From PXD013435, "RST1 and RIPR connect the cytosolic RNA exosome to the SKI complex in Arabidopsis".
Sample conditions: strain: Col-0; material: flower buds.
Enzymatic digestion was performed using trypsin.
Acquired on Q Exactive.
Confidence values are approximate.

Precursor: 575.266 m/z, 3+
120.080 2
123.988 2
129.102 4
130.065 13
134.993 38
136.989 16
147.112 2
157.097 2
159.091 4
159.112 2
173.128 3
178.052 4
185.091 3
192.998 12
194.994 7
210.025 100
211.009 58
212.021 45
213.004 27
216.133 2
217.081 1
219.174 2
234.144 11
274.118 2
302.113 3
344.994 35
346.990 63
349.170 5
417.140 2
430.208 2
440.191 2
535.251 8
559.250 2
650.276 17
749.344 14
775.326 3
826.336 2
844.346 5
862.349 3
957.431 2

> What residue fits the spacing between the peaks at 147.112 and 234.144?
The two peaks differ by 87.032; this matches serine (S), residue mass 87.032.

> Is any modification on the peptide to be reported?
No modification to report.

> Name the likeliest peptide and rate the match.
1. SPSWTTDSLVDWDSK, 99%

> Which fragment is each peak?
ion	m/z
y1-H2O	129.102
y1	147.112
a2	157.097
W immonium	159.091
b2	185.091
y2-H2O	216.133
y2	234.144
y3	349.170
b4-H2O	440.191
y4	535.251
b5	559.250
y5	650.276
y6	749.344
b7	775.326
b8-H2O	844.346
b8	862.349
b9-H2O	957.431